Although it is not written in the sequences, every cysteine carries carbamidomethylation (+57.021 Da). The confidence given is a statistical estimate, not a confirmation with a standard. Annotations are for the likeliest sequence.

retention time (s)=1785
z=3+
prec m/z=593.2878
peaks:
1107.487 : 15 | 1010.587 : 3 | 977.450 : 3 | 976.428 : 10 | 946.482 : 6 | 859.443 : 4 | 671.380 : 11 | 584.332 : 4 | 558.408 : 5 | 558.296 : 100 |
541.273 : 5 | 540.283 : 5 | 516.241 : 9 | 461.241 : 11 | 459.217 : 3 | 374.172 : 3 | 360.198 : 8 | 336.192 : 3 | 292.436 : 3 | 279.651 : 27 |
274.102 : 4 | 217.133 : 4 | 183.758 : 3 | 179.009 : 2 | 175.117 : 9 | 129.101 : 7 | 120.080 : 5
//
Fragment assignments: y1 +R 175.12 | y4 +GGA 360.20 | y5 +T 461.24 | y6 +P 558.30 | y6++ 279.65 | y7 +L 671.38 | y7++ 336.19 | y9 +GM 859.44 | y10 +S 946.48 | b4 459.22 | b9 976.43 | b10 +M 1107.49 | y6-H2O 540.28 | y6-NH3 541.27 | internal-ESG 274.10 | immonium F 120.08
ID: SKNEPFESGMLPTGGAR 0.99
Mass error: -2.8 ppm
Explained intensity: 83%
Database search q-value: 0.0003
Measured neutral mass: 1776.842 Da
Stretches of unproven order: S1-E4, P5-E7, G14-A16

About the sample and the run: Cleavage enzyme: trypsin. Measured on Orbitrap Exploris 480 (HCD).